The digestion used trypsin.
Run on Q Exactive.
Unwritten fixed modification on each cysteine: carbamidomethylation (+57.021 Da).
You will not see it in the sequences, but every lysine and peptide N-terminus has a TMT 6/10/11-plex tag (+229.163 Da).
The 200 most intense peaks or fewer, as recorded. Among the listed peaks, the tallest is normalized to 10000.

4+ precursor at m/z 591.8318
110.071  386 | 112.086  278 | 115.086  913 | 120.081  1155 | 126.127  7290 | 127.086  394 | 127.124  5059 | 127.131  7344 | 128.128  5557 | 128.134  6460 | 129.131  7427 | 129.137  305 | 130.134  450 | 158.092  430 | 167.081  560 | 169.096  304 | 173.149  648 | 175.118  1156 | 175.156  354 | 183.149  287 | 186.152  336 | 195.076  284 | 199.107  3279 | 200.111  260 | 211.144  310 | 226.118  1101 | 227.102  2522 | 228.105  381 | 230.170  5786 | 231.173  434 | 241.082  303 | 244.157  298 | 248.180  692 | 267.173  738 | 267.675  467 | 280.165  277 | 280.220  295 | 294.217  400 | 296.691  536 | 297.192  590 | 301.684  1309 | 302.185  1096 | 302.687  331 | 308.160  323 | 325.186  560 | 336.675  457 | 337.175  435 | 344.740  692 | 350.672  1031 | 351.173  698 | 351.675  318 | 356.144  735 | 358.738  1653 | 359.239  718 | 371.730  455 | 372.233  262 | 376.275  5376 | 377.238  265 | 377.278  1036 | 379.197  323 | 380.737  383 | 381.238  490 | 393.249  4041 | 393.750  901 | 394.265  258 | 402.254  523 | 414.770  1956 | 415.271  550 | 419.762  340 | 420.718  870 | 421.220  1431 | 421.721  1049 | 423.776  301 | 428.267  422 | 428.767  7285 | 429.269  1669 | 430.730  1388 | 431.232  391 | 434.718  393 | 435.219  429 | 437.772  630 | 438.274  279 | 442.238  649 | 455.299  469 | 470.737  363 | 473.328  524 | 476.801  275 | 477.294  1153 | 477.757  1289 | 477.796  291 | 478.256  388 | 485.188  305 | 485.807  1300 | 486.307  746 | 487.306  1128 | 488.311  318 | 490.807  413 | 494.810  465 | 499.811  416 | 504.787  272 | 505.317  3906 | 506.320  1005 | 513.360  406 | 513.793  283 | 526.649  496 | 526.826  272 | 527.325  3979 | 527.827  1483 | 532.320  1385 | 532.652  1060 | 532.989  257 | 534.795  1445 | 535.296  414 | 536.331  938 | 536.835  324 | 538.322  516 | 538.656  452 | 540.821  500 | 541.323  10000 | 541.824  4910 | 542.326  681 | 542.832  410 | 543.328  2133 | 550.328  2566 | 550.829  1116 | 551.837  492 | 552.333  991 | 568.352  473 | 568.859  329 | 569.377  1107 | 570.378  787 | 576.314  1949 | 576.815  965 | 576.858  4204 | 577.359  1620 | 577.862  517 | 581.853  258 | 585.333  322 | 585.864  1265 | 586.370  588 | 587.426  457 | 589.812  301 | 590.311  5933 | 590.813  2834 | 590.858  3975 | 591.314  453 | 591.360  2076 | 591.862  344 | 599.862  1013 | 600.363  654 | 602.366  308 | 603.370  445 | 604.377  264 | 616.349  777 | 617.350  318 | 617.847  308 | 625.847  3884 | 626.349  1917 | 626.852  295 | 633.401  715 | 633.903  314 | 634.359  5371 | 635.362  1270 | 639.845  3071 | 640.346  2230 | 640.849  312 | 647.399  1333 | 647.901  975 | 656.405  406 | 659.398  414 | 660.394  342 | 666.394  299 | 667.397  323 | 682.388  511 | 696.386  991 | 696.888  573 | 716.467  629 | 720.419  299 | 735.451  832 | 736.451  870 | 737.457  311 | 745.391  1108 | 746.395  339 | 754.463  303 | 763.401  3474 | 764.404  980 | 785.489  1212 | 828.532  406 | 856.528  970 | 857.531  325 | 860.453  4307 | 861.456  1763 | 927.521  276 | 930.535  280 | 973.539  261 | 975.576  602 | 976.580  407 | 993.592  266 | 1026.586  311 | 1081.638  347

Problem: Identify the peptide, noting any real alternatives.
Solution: KES[+79.9663]APQVLLPEEEK, 99%

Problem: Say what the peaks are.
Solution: 126.127 = reporter ion; 127.124 = reporter ion; 127.131 = reporter ion; 128.128 = reporter ion; 128.134 = reporter ion; 129.131 = reporter ion; 129.137 = reporter ion; 130.134 = reporter ion; 169.096 = AP internal; 183.149 = LP-CO internal; 199.107 = PE-CO internal; 200.111 = PE-CO internal isotope; 211.144 = LP internal; 226.118 = PQ internal; 227.102 = PE internal; 228.105 = PE internal isotope; 230.170 = whole tag; 231.173 = whole tag isotope; 244.157 = y_2-H2O++; 294.217 = b_1++; 325.186 = PQV internal; 356.144 = PEE internal; 358.738 = b_2++; 359.239 = b_2++ isotope; 376.275 = y_1; 377.278 = y_1 isotope; 393.249 = b_3-H3PO4++; 393.750 = b_3-H3PO4++ isotope; 428.767 = b_4-H3PO4++; 429.269 = b_4-H3PO4++ isotope; 430.730 = y_5++; 431.232 = y_5++ isotope; 442.238 = b_3++; 477.294 = b_5-H3PO4++; 477.757 = b_4++; 477.796 = b_5-H3PO4++ isotope; 478.256 = b_4++ isotope; 485.188 = PEEE internal; 487.306 = y_2-H2O; 488.311 = y_2-H2O isotope; 505.317 = y_2; 506.320 = y_2 isotope; 541.323 = b_6-H3PO4++; 541.824 = b_6-H3PO4++ isotope; 542.326 = b_6-H3PO4++ 2nd isotope; 542.832 = b_6-H3PO4++ 3rd isotope; 587.426 = b_1; 616.349 = y_3-H2O; 617.350 = y_3-H2O isotope; 634.359 = y_3; 635.362 = y_3 isotope; 639.845 = b_7++; 640.346 = b_7++ isotope; 640.849 = b_7++ 2nd isotope; 647.399 = b_8-H3PO4++; 647.901 = b_8-H3PO4++ isotope; 696.386 = b_8++; 696.888 = b_8++ isotope; 716.467 = b_2; 745.391 = y_4-H2O; 746.395 = y_4-H2O isotope; 763.401 = y_4; 764.404 = y_4 isotope; 785.489 = b_3-H3PO4; 856.528 = b_4-H3PO4; 857.531 = b_4-H3PO4 isotope; 860.453 = y_5; 861.456 = y_5 isotope; 973.539 = y_6; 1081.638 = b_6-H3PO4